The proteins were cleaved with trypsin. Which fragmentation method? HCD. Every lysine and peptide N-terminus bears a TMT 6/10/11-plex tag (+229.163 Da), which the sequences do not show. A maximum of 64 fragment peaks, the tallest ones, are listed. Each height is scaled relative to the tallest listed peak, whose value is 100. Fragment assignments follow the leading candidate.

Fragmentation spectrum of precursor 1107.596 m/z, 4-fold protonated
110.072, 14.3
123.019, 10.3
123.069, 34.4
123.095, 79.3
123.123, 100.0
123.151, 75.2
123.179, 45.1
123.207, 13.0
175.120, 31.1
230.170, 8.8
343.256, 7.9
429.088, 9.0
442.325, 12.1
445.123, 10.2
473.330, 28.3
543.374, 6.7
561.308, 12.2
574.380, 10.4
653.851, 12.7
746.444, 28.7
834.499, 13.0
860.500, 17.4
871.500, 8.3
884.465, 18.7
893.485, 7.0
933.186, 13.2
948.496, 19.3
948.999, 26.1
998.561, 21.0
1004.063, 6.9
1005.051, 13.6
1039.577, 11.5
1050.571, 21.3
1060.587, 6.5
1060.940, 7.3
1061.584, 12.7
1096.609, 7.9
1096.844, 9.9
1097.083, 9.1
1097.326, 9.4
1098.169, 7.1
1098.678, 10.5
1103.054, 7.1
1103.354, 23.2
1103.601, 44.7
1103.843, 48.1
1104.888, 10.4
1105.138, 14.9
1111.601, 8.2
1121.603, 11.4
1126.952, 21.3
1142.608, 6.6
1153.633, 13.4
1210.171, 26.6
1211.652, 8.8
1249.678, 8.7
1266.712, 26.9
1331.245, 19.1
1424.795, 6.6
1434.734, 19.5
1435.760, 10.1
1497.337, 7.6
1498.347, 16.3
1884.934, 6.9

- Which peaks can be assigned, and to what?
  175.120 [y1]; 746.444 [y11++]; 860.500 [y13++]; 1004.063 [y16++]; 1039.577 [y17++]; 1153.633 [y19++]; 1210.171 [y20++]; 1266.712 [y21++]; 933.186 [y23+++]; 1497.337 [y25++]; 998.561 [y25+++]; 343.256 [b1]; 442.325 [b2]; 543.374 [b3]; 834.499 [b5]; 1050.571 [b7]; 1121.603 [b8]; 1249.678 [b9]; 1434.734 [b11]; 884.465 [b14++]; 948.496 [b15++]; 1005.051 [b16++]; 1061.584 [b17++]; 1103.601 [b8-H2O]; 1103.354 [parent-NH3++++]; 110.072 [Imm-H]; 230.170 [whole tag]; 948.999 [b15++ isotope]

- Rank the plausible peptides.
  1. LVTYQTDAQGQPVHQILVEAATDIDKELYLGAVVDR | 90%

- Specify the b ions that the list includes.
  b1, b2, b3, b5, b7, b8, b9, b11, b14, b15, b16 and b17.